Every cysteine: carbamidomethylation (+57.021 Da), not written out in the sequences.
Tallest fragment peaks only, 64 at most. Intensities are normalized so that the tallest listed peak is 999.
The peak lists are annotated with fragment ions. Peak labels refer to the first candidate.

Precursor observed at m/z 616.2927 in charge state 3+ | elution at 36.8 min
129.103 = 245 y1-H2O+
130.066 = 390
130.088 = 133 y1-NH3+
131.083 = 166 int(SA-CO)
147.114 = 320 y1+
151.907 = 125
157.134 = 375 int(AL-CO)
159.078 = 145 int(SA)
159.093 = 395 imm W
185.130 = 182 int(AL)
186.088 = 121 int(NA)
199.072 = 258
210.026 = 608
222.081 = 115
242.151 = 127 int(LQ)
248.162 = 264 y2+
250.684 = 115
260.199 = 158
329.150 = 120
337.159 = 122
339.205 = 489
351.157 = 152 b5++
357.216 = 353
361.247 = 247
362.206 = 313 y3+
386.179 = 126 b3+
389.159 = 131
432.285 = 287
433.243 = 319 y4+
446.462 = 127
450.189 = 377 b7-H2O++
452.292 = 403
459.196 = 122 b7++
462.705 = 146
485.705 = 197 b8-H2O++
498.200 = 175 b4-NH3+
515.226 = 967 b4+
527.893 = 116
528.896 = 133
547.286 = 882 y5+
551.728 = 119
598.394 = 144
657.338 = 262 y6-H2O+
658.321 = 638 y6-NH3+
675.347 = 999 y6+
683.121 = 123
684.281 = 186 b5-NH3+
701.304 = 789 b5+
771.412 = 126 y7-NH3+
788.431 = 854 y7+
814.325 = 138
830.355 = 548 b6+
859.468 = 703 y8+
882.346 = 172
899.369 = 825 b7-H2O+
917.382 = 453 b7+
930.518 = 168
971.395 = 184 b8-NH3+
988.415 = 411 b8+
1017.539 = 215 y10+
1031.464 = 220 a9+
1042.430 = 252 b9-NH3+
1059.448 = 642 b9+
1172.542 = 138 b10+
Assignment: (carb)-GREEWESAALQNANTK
ID confidence: good
PTMs: carbamylation on the N-terminus | Molecular formula: C76H119N25O29 | Calculated monoisotopic mass: 1845.8606 Da | Precursor error: -2.3 ppm | Intensity explained: 73% | Bond coverage: 13 of 15 | Precursor neutral mass: 1845.856 Da

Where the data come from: enzyme=trypsin. Tandem mass spectra were obtained on Orbitrap Exploris 480 by means of HCD fragmentation.